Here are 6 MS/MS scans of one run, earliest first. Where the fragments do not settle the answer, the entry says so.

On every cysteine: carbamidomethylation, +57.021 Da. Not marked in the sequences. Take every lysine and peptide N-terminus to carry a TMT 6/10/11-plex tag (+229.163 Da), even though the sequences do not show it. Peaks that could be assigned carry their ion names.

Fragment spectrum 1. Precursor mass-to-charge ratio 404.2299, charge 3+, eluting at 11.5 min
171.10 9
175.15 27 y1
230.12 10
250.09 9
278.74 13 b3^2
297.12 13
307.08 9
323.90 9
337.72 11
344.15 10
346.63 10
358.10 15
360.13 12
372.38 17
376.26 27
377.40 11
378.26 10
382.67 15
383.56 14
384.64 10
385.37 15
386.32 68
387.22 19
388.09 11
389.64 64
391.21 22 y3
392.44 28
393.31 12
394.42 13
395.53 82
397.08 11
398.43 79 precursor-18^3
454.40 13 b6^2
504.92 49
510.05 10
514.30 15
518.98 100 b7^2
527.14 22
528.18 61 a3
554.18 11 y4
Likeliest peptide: IRGTYSER
Assignment confidence: 70%
Competing matches: nothing close

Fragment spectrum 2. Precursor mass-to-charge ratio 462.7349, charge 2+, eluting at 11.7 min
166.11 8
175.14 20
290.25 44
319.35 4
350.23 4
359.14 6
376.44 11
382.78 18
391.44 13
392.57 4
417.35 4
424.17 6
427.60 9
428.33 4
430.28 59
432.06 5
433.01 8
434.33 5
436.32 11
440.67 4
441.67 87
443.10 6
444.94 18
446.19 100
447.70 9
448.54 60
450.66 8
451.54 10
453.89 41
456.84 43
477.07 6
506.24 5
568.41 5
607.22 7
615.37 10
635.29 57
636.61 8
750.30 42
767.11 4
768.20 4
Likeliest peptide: no confident match

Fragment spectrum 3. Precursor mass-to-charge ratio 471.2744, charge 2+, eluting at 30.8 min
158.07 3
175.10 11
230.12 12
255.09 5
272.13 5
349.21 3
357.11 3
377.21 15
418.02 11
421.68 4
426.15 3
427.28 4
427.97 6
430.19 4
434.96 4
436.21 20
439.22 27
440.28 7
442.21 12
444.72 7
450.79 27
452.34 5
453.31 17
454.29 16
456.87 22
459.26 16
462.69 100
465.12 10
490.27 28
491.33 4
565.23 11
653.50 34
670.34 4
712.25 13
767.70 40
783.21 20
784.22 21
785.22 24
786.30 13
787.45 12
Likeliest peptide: unidentified

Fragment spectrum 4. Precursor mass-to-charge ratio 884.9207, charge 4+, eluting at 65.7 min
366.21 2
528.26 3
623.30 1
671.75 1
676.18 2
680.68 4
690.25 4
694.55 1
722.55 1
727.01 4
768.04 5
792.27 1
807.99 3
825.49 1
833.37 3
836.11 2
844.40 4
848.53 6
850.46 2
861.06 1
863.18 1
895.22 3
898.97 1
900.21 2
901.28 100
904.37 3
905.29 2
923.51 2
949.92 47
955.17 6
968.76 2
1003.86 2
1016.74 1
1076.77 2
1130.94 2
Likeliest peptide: unknown

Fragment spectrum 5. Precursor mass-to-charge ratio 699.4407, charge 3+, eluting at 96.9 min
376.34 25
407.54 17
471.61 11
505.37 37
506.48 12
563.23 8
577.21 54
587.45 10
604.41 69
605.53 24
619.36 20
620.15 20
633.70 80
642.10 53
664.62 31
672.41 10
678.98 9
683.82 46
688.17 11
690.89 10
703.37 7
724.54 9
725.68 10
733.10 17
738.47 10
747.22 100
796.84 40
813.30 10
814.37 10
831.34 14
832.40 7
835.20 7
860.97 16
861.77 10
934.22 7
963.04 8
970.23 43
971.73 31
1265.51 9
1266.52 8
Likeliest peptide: unknown

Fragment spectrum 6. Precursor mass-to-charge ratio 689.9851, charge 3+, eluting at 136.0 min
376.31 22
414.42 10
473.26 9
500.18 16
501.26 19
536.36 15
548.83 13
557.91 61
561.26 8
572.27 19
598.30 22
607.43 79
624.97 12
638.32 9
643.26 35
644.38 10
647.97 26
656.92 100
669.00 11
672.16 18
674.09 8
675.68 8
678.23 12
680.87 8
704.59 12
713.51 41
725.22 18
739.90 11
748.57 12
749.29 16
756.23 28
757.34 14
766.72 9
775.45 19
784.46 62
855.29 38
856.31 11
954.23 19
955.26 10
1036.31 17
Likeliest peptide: no peptide assigned

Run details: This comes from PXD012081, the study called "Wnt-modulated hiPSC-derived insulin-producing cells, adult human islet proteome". The biological source of the sample is Homo sapiens. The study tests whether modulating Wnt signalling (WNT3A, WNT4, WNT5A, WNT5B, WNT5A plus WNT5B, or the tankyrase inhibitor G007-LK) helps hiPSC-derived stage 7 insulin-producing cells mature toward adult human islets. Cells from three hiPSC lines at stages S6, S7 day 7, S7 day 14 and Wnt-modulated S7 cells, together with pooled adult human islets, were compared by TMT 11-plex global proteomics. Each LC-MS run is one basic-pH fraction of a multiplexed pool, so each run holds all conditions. Sample details: run type: fraction series; material: hiPSC-derived pancreatic endocrine cells and adult pancreatic islets (mixed in TMT pool); extract: basic pH reversed-phase peptide fraction. The proteins had been digested by trypsin. Instrument and fragmentation method: Orbitrap Fusion, CID. Low-resolution MS/MS; allow 0.5 m/z on fragment masses.